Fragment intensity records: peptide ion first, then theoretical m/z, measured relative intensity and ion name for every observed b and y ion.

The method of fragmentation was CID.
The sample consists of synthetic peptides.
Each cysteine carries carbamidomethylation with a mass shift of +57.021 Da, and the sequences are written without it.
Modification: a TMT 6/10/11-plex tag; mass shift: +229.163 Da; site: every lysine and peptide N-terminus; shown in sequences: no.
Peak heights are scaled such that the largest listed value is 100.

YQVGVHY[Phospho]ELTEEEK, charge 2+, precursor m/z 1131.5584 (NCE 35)
376.276	54	y_1
393.234	40	b_1
505.318	42	y_2
521.292	100	b_2
553.793	2	y_7(2+)
620.361	84	b_3
634.361	61	y_3
643.294	5	b_8(2+)
675.307	2	y_8(2+)
677.382	77	b_4
699.836	8	b_9(2+)
743.837	4	y_9(2+)
750.360	1	b_10(2+)
763.404	34	y_4
776.450	97	b_5
793.371	8	y_10(2+)
814.882	3	b_11(2+)
864.451	62	y_5
871.416	18	y_12(2+)
879.403	7	b_12(2+)
913.509	81	b_6
935.445	7	y_13(2+)
943.924	16	b_13(2+)
977.535	57	y_6
1106.578	49	y_7
1156.539	19	b_7
1285.582	42	b_8
1349.608	44	y_8
1398.666	30	b_9
1486.666	60	y_9
1499.713	9	b_10
1585.735	16	y_10
1628.756	31	b_11
1642.756	80	y_11
1741.825	38	y_12
1757.798	27	b_12
1869.883	7	y_13
1886.841	31	b_13

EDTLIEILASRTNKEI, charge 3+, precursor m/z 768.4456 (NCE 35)
359.213	11	b_1
417.250	3	y_5(2+)
474.240	46	b_2
495.301	5	y_6(2+)
538.817	10	y_7(2+)
574.335	11	y_8(2+)
575.287	19	b_3
630.877	10	y_9(2+)
687.419	32	y_10(2+)
688.371	89	b_4
732.445	6	y_4
735.922	6	b_11(2+)
751.941	10	y_11(2+)
801.456	36	b_5
808.483	14	y_12(2+)
833.493	3	y_5
843.467	2	b_13(2+)
865.025	6	y_13(2+)
915.549	38	y_14(2+)
930.498	100	b_6
973.062	19	y_15(2+)
989.594	14	y_6
1043.582	36	b_7
1076.626	43	y_7
1086.617	6	b_15(2+)
1147.663	40	y_8
1156.666	13	b_8
1227.703	8	b_9
1260.747	19	y_9
1373.831	6	y_10
1502.874	5	y_11
1615.958	2	y_12

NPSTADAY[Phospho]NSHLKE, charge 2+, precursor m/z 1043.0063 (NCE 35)
344.213	28	b_1
441.266	2	b_2
505.318	19	y_2
528.298	9	b_3
600.287	1	y_7(2+)
618.402	17	y_3
629.346	9	b_4
635.805	2	y_8(2+)
700.383	25	b_5
728.837	4	y_10(2+)
734.309	6	b_11(2+)
755.461	9	y_4
779.361	5	y_11(2+)
815.410	100	b_6
822.877	10	y_12(2+)
842.493	11	y_5
871.403	28	y_13(2+)
886.447	11	b_7
956.536	16	y_6
969.480	81	b_13(2+)
1129.476	7	b_8
1199.566	7	y_7
1243.519	11	b_9
1270.603	60	y_8
1385.630	14	y_9
1456.667	11	y_10
1467.610	8	b_11
1557.715	6	y_11
1580.694	11	b_12
1644.747	9	y_12
1741.800	33	y_13

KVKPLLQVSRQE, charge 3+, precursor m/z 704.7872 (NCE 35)
294.218	3	b_1(2+)
343.752	3	b_2(2+)
432.220	7	y_3
519.252	10	y_4
522.381	73	b_3(2+)
570.907	10	b_4(2+)
587.428	40	b_1
618.321	23	y_5
627.449	53	b_5(2+)
683.991	100	b_6(2+)
686.497	30	b_2
713.933	10	y_10(2+)
746.379	20	y_6
748.021	100	b_7(2+)
763.467	30	y_11(2+)
797.555	30	b_8(2+)
841.071	37	b_9(2+)
859.463	20	y_7
919.121	13	b_10(2+)
972.547	3	y_8
983.151	3	b_11(2+)
1043.754	7	b_3
1069.600	73	y_9
1253.891	17	b_5
1525.926	3	y_11